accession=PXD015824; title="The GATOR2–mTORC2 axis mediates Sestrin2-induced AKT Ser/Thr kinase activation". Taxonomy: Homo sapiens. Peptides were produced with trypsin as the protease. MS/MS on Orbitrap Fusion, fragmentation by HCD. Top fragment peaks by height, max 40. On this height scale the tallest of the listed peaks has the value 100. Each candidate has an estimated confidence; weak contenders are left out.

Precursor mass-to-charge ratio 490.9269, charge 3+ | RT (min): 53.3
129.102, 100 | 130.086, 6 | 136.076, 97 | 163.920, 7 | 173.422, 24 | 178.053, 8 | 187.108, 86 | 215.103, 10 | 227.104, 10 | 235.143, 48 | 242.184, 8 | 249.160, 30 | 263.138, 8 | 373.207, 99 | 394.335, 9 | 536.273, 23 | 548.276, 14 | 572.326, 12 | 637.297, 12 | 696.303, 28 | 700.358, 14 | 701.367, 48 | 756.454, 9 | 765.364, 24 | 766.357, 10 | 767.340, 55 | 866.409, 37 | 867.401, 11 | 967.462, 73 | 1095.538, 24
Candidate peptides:
  VYIKTVAC[Carbamidomethyl]YPEK, probability 0.99
Calculated monoisotopic mass: 1469.7588 Da
Precursor mass error: +0.0 ppm
Backbone bonds with an ion: 8 of 11
Protein match: Sestrin-2 (SESN2, P58004)
Residues: 423-434
Measured neutral mass: 1469.759 Da
Stretches of unproven order: V1-Y2, P10-K12
Peak assignments:
y1-H2O	129.10
y1-NH3	130.09
immonium Y	136.08
y3^2	187.11
internal PE	227.10
a2	235.14
b2	263.14
y3	373.21
y4	536.27
y9^2	548.28
y5	696.30
y6	767.34
y7	866.41
y8	967.46
y9	1095.54